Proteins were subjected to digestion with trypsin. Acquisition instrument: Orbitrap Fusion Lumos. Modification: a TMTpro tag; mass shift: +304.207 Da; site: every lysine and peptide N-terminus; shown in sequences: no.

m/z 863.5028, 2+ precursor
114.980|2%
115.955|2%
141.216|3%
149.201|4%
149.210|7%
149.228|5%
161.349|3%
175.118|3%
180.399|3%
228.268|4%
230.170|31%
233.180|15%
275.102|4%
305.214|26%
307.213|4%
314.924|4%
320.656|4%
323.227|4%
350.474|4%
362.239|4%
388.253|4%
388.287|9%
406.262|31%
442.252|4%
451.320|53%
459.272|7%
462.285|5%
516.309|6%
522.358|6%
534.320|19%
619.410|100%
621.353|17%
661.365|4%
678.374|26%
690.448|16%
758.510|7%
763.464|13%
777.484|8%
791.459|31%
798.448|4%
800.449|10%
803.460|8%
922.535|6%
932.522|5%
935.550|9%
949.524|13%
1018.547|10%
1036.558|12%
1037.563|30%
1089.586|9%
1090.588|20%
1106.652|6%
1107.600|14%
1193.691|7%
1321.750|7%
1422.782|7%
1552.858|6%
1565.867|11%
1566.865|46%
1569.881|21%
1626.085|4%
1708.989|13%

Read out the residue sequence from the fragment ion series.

Since the precursor at m/z 863.5028 has charge 2+, its neutral mass is 1724.991 Da.

Reading the y ions from the C-terminus, with water plus a proton (19.018) as the start:
y1 451.320: +432.302 = K(+304.21)
y2 522.358: +71.038 = A
y3 619.410: +97.052 = P
y4 690.448: +71.038 = A
y5 777.484: +87.036 = S
y7 935.550: +158.066 = perhaps A + S, or G + T (order unknown)
Gap between the last y ion and the whole peptide (MH+): 790.45 = a gap that this step does not resolve

Take a proton (1.007) as the start and read the b series from the N-terminus:
b1 406.262: +405.255 = T with the terminal +304.21
b2 534.320: +128.058 = Q
b3 621.353: +87.033 = S
b4 678.374: +57.021 = G
b5 791.459: +113.085 = L/I
b7 949.524: +158.065 = perhaps A + S, or G + T (order unknown)
b8 1036.558: +87.034 = S
b9 1107.600: +71.042 = A
How far from the last b ion to MH+ minus water? 600.39 = a gap that this step does not resolve

These steps get as far as TQSGL<158.065>SAPAK, leaving the gaps open. Each L may be isoleucine.

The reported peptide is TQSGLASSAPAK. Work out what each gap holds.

The gap of 158.065 is AS, calculated 158.069.
The peptide's calculated mass is 1724.992 Da.

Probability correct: 99%
Peak assignments: [(305.214, "whole tag"), (406.262, "b1"), (451.320, "y1"), (459.272, "y7-H2O++"), (516.309, "b2-H2O"), (522.358, "y2"), (534.320, "b2"), (619.410, "y3"), (621.353, "b3"), (678.374, "b4"), (690.448, "y4"), (763.464, "a5"), (777.484, "y5"), (791.459, "b5"), (935.550, "y7"), (949.524, "b7"), (1018.547, "b8-H2O"), (1036.558, "b8"), (1089.586, "b9-H2O"), (1107.600, "b9")]